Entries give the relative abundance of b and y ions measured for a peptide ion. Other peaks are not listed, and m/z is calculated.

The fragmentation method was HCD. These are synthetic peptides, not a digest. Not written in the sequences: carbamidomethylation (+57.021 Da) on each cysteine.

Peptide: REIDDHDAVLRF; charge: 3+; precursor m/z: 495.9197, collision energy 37
  166.086 ... 2300 "y1"
  322.187 ... 400 "y2"
  383.678 ... 900 "b6 2+"
  399.235 ... 400 "b3"
  429.235 ... 700 "y7 2+"
  435.271 ... 800 "y3"
  441.191 ... 3300 "b7 2+"
  476.710 ... 1300 "b8 2+"
  514.262 ... 3401 "b4"
  534.340 ... 1600 "y4"
  605.377 ... 4699 "y5"
  629.289 ... 9999 "b5"
  720.404 ... 4399 "y6"

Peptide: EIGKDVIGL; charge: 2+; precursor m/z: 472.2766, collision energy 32
  132.102 ... 6401 "y1"
  189.123 ... 9999 "y2"
  243.134 ... 600 "b2"
  302.207 ... 500 "y3"
  543.277 ... 500 "b5"
  642.346 ... 1700 "b6"
  701.419 ... 2700 "y7"
  755.430 ... 500 "b7"
  812.451 ... 300 "b8"

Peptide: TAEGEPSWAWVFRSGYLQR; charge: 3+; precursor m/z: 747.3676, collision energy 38
  173.092 ... 3798 "b2"
  175.119 ... 2099 "y1"
  302.135 ... 500 "b3"
  303.178 ... 200 "y2"
  359.156 ... 400 "b4"
  416.262 ... 200 "y3"
  488.199 ... 200 "b5"
  513.778 ... 200 "y8 2+"
  563.312 ... 500 "y9 2+"
  579.325 ... 200 "y4"
  636.346 ... 500 "y5"
  656.352 ... 700 "y10 2+"
  691.870 ... 1300 "y11 2+"
  723.378 ... 900 "y6"
  784.910 ... 1100 "y12 2+"
  828.426 ... 1500 "y13 2+"
  876.952 ... 9999 "y14 2+"
  941.473 ... 300 "y15 2+"
  969.984 ... 2700 "y16 2+"
  1034.505 ... 1899 "y17 2+"
  1070.024 ... 100 "y18 2+"

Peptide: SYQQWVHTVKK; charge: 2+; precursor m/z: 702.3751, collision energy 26
  147.113 ... 4123 "y1"
  251.103 ... 3711 "b2"
  275.208 ... 5566 "y2"
  374.276 ... 1753 "y3"
  379.161 ... 3195 "b3"
  475.324 ... 4021 "y4"
  507.220 ... 3608 "b4"
  577.327 ... 8246 "y9 2+"
  612.383 ... 7734 "y5"
  658.859 ... 2885 "y10 2+"
  711.451 ... 7524 "y6"
  792.367 ... 2268 "b6"
  897.531 ... 9691 "y7"
  929.426 ... 3401 "b7"
  1025.589 ... 9999 "y8"
  1030.474 ... 2062 "b8"
  1129.542 ... 4536 "b9"
  1153.648 ... 4123 "y9"
  1257.637 ... 2165 "b10"

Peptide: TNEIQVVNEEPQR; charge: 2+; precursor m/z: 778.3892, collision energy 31
  175.119 ... 2400 "y1"
  216.098 ... 4699 "b2"
  345.140 ... 9999 "b3"
  400.230 ... 4499 "y3"
  458.225 ... 1999 "b4"
  529.273 ... 1999 "y4"
  586.283 ... 1000 "b5"
  658.315 ... 1300 "y5"
  685.352 ... 1300 "b6"
  772.358 ... 6298 "y6"
  784.420 ... 400 "b7"
  871.427 ... 7597 "y7"
  970.495 ... 6000 "y8"
  1098.554 ... 8100 "y9"
  1211.638 ... 2199 "y10"
  1340.680 ... 900 "y11"

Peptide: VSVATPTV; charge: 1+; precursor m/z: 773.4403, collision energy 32
  187.108 ... 1200 "b2"
  219.134 ... 1600 "y2"
  286.176 ... 900 "b3"
  316.187 ... 9999 "y3"
  357.213 ... 1100 "b4"
  417.234 ... 1800 "y4"
  458.261 ... 700 "b5"
  656.361 ... 200 "b7"

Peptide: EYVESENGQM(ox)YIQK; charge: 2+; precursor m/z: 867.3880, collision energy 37
  147.113 ... 1800 "y1"
  275.171 ... 2700 "y2"
  293.113 ... 9999 "b2"
  388.255 ... 2099 "y3"
  392.182 ... 1500 "b3"
  521.224 ... 300 "b4"
  551.319 ... 2600 "y4"
  698.354 ... 1200 "y5"
  883.434 ... 1400 "y7"
  997.477 ... 1000 "y8"
  1126.520 ... 500 "y9"
  1213.552 ... 1000 "y10"
  1342.594 ... 500 "y11"

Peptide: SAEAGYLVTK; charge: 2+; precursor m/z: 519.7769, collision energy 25
  147.113 ... 700 "y1"
  159.076 ... 9101 "b2"
  248.160 ... 2600 "y2"
  288.119 ... 4899 "b3"
  340.703 ... 500 "y6 2+"
  347.229 ... 1700 "y3"
  359.156 ... 1899 "b4"
  376.221 ... 100 "y7 2+"
  416.178 ... 300 "b5"
  440.742 ... 1200 "y8 2+"
  460.313 ... 2600 "y4"
  476.261 ... 600 "y9 2+"
  579.241 ... 200 "b6"
  623.376 ... 1300 "y5"
  680.398 ... 8798 "y6"
  692.325 ... 300 "b7"
  751.435 ... 9999 "y7"
  791.393 ... 200 "b8"
  880.477 ... 8998 "y8"
  951.515 ... 300 "y9"

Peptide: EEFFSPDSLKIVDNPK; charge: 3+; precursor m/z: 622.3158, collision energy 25
  244.166 ... 200 "y2"
  259.092 ... 1300 "b2"
  358.208 ... 700 "y3"
  406.161 ... 300 "b3"
  507.303 ... 300 "y9 2+"
  564.817 ... 200 "y10 2+"
  572.304 ... 200 "y5"
  613.343 ... 5497 "y11 2+"
  656.859 ... 9999 "y12 2+"
  685.388 ... 300 "y6"
  730.393 ... 4599 "y13 2+"
  803.927 ... 3300 "y14 2+"
  813.483 ... 100 "y7"
  868.449 ... 100 "y15 2+"

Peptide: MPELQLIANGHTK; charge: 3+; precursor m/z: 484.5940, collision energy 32
  147.113 ... 300 "y1"
  229.101 ... 300 "b2"
  248.160 ... 900 "y2"
  314.164 ... 500 "y6 2+"
  358.143 ... 1300 "b3"
  370.706 ... 200 "y7 2+"
  385.219 ... 500 "y3"
  442.241 ... 1200 "y4"
  471.227 ... 1100 "b4"
  547.819 ... 200 "y10 2+"
  556.284 ... 2800 "y5"
  599.286 ... 4399 "b5"
  627.321 ... 9999 "y6"
  660.867 ... 800 "y12 2+"
  712.370 ... 3100 "b6"
  740.405 ... 2500 "y7"
  825.454 ... 200 "b7"
  853.489 ... 1300 "y8"
  981.548 ... 400 "y9"
  1094.632 ... 500 "y10"
  1223.674 ... 200 "y11"

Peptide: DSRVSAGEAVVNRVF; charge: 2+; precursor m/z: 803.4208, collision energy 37
  166.086 ... 700 "y1"
  203.066 ... 600 "b2"
  265.155 ... 200 "y2"
  359.167 ... 1100 "b3"
  401.688 ... 200 "b8 2+"
  421.256 ... 300 "y3"
  437.207 ... 700 "b9 2+"
  458.236 ... 200 "b4"
  535.299 ... 500 "y4"
  545.268 ... 200 "b5"
  634.367 ... 600 "y5"
  671.347 ... 1999 "b13 2+"
  702.391 ... 300 "y13 2+"
  720.881 ... 500 "b14 2+"
  733.436 ... 400 "y6"
  745.907 ... 9999 "y14 2+"
  802.369 ... 1200 "b8"
  804.473 ... 1500 "y7"
  873.406 ... 1600 "b9"
  933.515 ... 300 "y8"
  972.474 ... 1700 "b10"
  990.537 ... 1400 "y9"
  1061.574 ... 900 "y10"
  1071.543 ... 600 "b11"
  1148.606 ... 2500 "y11"
  1185.586 ... 200 "b12"
  1247.674 ... 1000 "y12"

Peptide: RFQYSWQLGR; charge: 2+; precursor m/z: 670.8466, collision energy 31
  175.119 ... 8183 "y1"
  232.140 ... 1817 "y2"
  304.177 ... 909 "b2"
  345.224 ... 1817 "y3"
  432.235 ... 1817 "b3"
  434.709 ... 909 "b6 2+"
  473.283 ... 909 "y4"
  498.738 ... 909 "b7 2+"
  595.299 ... 1817 "b4"
  659.362 ... 2727 "y5"
  682.331 ... 5454 "b5"
  746.394 ... 2727 "y6"
  868.410 ... 5454 "b6"
  909.458 ... 3635 "y7"
  996.469 ... 8183 "b7"
  1037.516 ... 4545 "y8"
  1109.553 ... 3635 "b8"
  1166.574 ... 5454 "b9"
  1184.585 ... 9999 "y9"

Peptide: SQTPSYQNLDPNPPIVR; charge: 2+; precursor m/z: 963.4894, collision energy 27
  175.119 ... 600 "y1"
  216.098 ... 1800 "b2"
  274.187 ... 400 "y2"
  317.146 ... 1000 "b3"
  484.324 ... 600 "y4"
  581.377 ... 4299 "y5"
  664.294 ... 200 "b6"
  695.420 ... 300 "y6"
  713.378 ... 100 "y12 2+"
  792.473 ... 9999 "y7"
  805.420 ... 6298 "y14 2+"
  855.944 ... 2400 "y15 2+"
  906.395 ... 100 "b8"
  907.500 ... 2700 "y8"
  1019.479 ... 300 "b9"
  1020.584 ... 1000 "y9"
  1134.627 ... 1700 "y10"
  1262.685 ... 1400 "y11"
  1345.602 ... 300 "b12"
  1425.749 ... 600 "y12"
  1512.781 ... 500 "y13"
  1609.833 ... 2300 "y14"
  1710.881 ... 300 "y15"

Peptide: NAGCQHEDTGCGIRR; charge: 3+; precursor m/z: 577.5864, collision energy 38
  175.119 ... 3798 "y1"
  186.087 ... 3999 "b2"
  243.109 ... 1000 "b3"
  251.166 ... 300 "y4 2+"
  331.182 ... 200 "y5 2+"
  331.220 ... 100 "y2"
  359.693 ... 400 "y6 2+"
  403.139 ... 300 "b4"
  410.216 ... 9999 "y7 2+"
  467.730 ... 2600 "y8 2+"
  501.326 ... 400 "y4"
  532.251 ... 5600 "y9 2+"
  600.781 ... 8300 "y10 2+"
  661.356 ... 200 "y5"
  664.810 ... 2500 "y11 2+"
  668.257 ... 200 "b6"
  718.378 ... 300 "y6"
  744.825 ... 2600 "y12 2+"
  773.336 ... 8598 "y13 2+"
  778.820 ... 600 "b14 2+"
  808.854 ... 1600 "y14 2+"
  819.425 ... 2400 "y7"
  912.326 ... 300 "b8"
  934.452 ... 300 "y8"
  1063.495 ... 200 "y9"